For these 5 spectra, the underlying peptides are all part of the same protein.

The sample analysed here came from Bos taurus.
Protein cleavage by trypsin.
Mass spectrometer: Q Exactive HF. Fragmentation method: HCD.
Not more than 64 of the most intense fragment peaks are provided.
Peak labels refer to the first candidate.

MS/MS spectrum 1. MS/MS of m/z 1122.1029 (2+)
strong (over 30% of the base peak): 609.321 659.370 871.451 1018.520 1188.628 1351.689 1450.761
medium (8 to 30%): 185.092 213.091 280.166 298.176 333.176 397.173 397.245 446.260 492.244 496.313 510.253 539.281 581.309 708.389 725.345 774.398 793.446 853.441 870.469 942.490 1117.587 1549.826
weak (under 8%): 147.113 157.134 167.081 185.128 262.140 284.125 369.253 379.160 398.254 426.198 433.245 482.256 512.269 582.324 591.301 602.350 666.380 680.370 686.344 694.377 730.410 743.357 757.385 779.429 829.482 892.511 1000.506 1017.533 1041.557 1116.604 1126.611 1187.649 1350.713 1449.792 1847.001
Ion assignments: 147.113 is y1 +K, 262.140 is y2 +D, 333.176 is y3 +A, 446.260 is y4 +I, 602.350 is y6 +GV, 659.370 is y7 +G, 774.398 is y8 +N(deam), 871.451 is y9 +P, 1018.520 is y10 +F, 1117.587 is y11 +V, 1188.628 is y12 +A, 1351.689 is y13 +Y, 1450.761 is y14 +V, 1549.826 is y15 +V, 1847.001 is y18 +PSL, 185.128 is b2 +LA, 694.377 is b7, 793.446 is b8 +V, 892.511 is b9 +V, 1126.611 is b11 +YA, 853.441 is y9-H2O, 1000.506 is y10-H2O, 157.134 is a2, 666.380 is a7, 167.081 is internal PS-H2O, 185.092 is internal PS, 280.166 is internal PSL-H2O, 284.125 is internal APD, 298.176 is internal PSL, 397.173 is internal PDPS, 397.245 is internal PSLV, 426.198 is internal PN(deam)GGV, 433.245 is internal VVYA, 496.313 is internal PSLVV, 510.253 is internal PDPSL, 539.281 is internal PN(deam)GGVI, 609.321 is internal PDPSLV
Shortlist: {"LAPDPSLVVYAVFPN(deam)GGVIADK": "99%"}

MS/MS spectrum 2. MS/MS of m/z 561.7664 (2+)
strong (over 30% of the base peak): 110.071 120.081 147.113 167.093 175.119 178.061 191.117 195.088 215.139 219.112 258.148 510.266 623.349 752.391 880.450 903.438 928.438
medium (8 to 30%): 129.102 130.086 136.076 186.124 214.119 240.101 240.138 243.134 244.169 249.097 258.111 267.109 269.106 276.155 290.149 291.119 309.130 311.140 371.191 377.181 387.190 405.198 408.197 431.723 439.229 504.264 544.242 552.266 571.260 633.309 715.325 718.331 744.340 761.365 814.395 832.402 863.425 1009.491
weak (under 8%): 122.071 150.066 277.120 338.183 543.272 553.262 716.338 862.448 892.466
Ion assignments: 147.113 is y1 +K, 276.155 is y2 +E, 405.198 is y3 +E, 552.266 is y4 +F, 715.325 is y5 +Y, 814.395 is y6 +V, 928.438 is y7 +N, 195.088 is b2 +GH, 309.130 is b3 +N, 408.197 is b4 +V, 571.260 is b5 +Y, 718.331 is b6 +F, 129.102 is y1-H2O, 130.086 is y1-NH3, 258.148 is y2-H2O, 387.190 is y3-H2O, 291.119 is b3-H2O, 167.093 is a2, 377.181 is internal NVY, 110.071 is imm. H, 120.081 is imm. F, 136.076 is imm. Y
Shortlist: {"GHNVYFEEK": "99%"}

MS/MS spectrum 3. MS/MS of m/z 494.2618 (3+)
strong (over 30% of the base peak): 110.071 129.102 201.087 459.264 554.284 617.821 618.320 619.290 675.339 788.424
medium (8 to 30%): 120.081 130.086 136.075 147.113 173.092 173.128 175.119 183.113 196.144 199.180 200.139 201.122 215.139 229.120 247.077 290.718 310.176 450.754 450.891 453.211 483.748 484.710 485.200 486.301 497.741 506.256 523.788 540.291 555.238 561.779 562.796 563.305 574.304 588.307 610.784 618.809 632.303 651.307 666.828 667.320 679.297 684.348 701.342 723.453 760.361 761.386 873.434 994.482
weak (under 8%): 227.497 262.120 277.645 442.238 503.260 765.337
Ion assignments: 684.348 is y11++, 723.453 is b6, 442.238 is b7++ +C(cam), 554.284 is b9++ +SH, 618.320 is b10++ +Q, 675.339 is b11++ +N, 229.120 is y2-NH3, 484.710 is y8-H2O++, 485.200 is y8-NH3++, 666.828 is b11-NH3++, 110.071 is imm. H
Shortlist: {"IKRPIDC(cam)SHQNL": "99%"}

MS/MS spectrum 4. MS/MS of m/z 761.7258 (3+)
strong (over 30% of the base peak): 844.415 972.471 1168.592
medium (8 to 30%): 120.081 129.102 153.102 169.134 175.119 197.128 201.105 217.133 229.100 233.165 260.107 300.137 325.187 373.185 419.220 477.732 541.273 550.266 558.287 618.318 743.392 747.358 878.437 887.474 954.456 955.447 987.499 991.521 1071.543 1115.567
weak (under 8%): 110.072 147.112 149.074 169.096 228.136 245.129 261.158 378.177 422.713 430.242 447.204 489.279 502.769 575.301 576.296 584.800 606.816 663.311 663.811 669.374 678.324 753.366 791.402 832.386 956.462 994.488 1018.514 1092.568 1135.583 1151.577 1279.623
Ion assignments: 175.119 is y1 +R, 489.279 is y4 +SQV, 618.318 is y5 +E, 747.358 is y6 +E, 844.415 is y7 +P, 422.713 is y7++, 972.471 is y8 +Q, 1071.543 is y9 +V, 1168.592 is y10 +P, 584.800 is y10++, 229.100 is b2 +PM, 300.137 is b3 +A, 447.204 is b4 +F, 575.301 is b5 +K, 743.392 is b7 +PA, 987.499 is b9 +PF, 1115.567 is b10 +Q, 558.287 is b10++, 606.816 is b11++ +P, 954.456 is y8-H2O, 955.447 is y8-NH3, 477.732 is y8-H2O++, 1151.577 is y10-NH3, 1279.623 is y11-NH3, 201.105 is a2, 169.096 is internal PA, 169.134 is internal PV-CO, 197.128 is internal PV, 217.133 is internal PF-CO, 245.129 is internal PF, 325.187 is internal QPV, 373.185 is internal PFQ, 541.273 is internal PAPFQ, 120.081 is imm. F
Shortlist: {"PMAFKPAPFQPVQPEESQVR": "99%"}

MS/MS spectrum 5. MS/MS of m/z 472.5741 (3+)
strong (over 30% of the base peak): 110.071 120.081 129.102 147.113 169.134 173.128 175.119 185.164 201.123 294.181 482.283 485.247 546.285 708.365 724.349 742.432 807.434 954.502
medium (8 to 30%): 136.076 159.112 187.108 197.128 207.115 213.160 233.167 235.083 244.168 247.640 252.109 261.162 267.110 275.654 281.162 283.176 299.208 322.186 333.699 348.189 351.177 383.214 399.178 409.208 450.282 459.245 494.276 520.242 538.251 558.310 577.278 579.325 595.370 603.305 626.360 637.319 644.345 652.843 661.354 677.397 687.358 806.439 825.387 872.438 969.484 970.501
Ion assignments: 175.119 is y1 +R, 322.186 is y2 +F, 459.245 is y3 +H, 558.310 is y4 +V, 687.358 is y5 +E, 872.438 is y7 +GQ, 969.484 is y8 +P, 485.247 is y8++, 197.128 is b2 +PV, 169.134 is a2, 110.071 is imm. H, 120.081 is imm. F, 136.076 is imm. Y
Shortlist: {"PVYSPGQEVHFR": "99%"}

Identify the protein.
Alpha-2-macroglobulin like 1 (A2ML1, F1MB32).

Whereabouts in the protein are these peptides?
GHNVYFEEK (104-112), PVYSPGQEVHFR (131-142), LAPDPSLVVYAVFPNGGVIADK (529-550), IKRPIDCSHQNL (689-700), PMAFKPAPFQPVQPEESQVR (715-734).

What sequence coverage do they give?
Coverage = 75/1458 residues = 5%.